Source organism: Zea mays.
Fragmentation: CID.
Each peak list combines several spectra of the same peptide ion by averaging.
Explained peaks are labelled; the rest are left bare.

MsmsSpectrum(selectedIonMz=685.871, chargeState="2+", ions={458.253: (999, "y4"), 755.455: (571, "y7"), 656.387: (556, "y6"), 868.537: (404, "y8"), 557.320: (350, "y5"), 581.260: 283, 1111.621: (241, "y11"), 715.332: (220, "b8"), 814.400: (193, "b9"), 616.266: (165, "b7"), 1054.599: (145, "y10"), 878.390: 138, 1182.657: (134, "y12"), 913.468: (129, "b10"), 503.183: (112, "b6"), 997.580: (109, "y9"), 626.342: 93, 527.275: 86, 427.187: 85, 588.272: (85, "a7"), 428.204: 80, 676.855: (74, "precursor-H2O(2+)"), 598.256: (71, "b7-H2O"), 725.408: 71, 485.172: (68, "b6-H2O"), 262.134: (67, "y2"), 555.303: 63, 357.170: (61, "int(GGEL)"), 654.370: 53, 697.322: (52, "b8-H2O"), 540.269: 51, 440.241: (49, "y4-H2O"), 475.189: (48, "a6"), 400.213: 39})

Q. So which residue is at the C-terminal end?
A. Lysine (K).

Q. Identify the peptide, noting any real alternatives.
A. GMAGGELVVVPVDK, very high, 99%